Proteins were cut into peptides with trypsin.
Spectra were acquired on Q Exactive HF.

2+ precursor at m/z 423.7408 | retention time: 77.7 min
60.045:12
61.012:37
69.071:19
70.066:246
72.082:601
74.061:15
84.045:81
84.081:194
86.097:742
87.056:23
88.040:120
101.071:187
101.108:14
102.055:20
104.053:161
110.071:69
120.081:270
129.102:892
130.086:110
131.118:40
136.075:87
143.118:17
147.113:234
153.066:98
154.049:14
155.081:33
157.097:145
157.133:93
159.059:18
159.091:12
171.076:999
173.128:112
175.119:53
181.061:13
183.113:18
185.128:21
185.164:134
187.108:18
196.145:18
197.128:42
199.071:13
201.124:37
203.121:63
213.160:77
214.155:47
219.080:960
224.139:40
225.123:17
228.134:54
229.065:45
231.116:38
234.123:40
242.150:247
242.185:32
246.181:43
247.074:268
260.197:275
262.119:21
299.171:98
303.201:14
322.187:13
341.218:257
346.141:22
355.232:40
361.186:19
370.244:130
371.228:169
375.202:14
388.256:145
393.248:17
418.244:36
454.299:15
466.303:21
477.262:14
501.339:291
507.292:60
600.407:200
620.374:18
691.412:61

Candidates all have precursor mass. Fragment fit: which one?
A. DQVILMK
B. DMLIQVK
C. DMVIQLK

The answer is C. Matched b and y ions stand at 1 for A, 4 for B and 7 for C.

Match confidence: very high
Fragment ions: [(72.082, "V immonium"), (84.045, "Q-17 immonium"), (84.081, "K-17 immonium"), (86.097, "L/I immonium"), (88.040, "a1"), (101.071, "Q immonium"), (101.108, "K immonium"), (104.053, "M immonium"), (129.102, "y1-18"), (130.086, "y1-17"), (147.113, "y1"), (185.164, "internal-VI-28"), (203.121, "internal-MV-28"), (213.160, "internal-VI"), (214.155, "internal-IQ-28"), (219.080, "a2"), (229.065, "b2-18"), (231.116, "internal-MV"), (242.150, "internal-IQ"), (242.185, "y2-18"), (247.074, "b2"), (260.197, "y2"), (341.218, "internal-VIQ"), (346.141, "b3"), (355.232, "internal-IQL"), (370.244, "y3-18"), (371.228, "y3-17"), (388.256, "y3"), (454.299, "internal-VIQL"), (501.339, "y4"), (600.407, "y5")]